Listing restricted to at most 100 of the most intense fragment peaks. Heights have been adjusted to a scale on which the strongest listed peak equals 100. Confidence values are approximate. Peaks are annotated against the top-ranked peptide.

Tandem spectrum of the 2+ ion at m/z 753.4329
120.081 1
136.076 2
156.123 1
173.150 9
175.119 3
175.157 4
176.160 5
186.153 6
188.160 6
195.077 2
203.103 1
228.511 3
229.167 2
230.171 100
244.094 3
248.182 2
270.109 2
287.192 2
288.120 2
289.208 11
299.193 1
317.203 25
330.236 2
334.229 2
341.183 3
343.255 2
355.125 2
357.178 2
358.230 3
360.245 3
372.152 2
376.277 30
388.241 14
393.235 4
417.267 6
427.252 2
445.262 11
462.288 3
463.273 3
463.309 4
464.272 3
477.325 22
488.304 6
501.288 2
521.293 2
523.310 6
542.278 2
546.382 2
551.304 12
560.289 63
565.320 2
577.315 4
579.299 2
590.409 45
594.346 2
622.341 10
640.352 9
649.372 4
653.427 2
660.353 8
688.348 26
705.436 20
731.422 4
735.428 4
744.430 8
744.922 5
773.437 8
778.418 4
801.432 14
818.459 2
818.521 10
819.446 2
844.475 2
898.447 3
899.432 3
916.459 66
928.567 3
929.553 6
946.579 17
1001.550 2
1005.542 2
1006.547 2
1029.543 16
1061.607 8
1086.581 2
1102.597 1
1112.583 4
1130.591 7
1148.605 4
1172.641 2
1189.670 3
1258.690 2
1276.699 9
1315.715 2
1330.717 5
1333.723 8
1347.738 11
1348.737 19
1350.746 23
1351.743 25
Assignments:
y1 +K[+229.1629] 376.28
y2 +T 477.33
y3 +L 590.41
y4 +D 705.44
y5 +L 818.52
y6 +Q 946.58
y7 +D 1061.61
y8 +Q 1189.67
b1 +[+229.1629]-S 317.20
b2 +Q 445.26
b3 +D 560.29
b4 +Q 688.35
b5 +L 801.43
b6 +D 916.46
b7 +L 1029.54
b8 +T 1130.59
y6-H2O 928.57
y6-NH3 929.55
y8-NH3 1172.64
b2-H2O 427.25
b3-H2O 542.28
b6-H2O 898.45
b6-NH3 899.43
b8-H2O 1112.58
a1 289.21
a2 417.27
a4 660.35
a5 773.44
a7 1001.55
a8 1102.60
parent-H2O 2+ 744.43
parent-NH3 2+ 744.92
QD internal 244.09
DQL internal 357.18
QDQ internal 372.15
tag ion 230.17
Peptide: [+229.1629]-SQDQLDLTK[+229.1629] - 0.99
PTMs: a TMT 6/10/11-plex tag on the N-terminus and a TMT 6/10/11-plex tag on K9; Monoisotopic mass: 1504.8503 Da; Mass error: +0.7 ppm; Explained intensity: 66%; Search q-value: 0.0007; From protein: ABC transporter ATP-binding protein ARB1 (ARB1, P40024); Position in protein: 467-475; Taxon: Saccharomyces cerevisiae; Precursor neutral mass: 1504.851 Da

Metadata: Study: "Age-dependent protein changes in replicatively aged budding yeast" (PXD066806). Biological source: Saccharomyces cerevisiae. The study asks which nuclear proteins change in abundance in the earliest stages of replicative aging in budding yeast. Nuclei from young daughter cells (about 0-2 generations) and moderately aged mother cells (about 6-7 generations) from mini-chemostat aging devices were compared by TMT proteomics, with 5 biological replicates per group multiplexed together. Conditions of this sample: strain: BY4743 (diploid); material: isolated nuclei. Proteolysis was carried out with trypsin. Measurements were performed with Q Exactive as the instrument.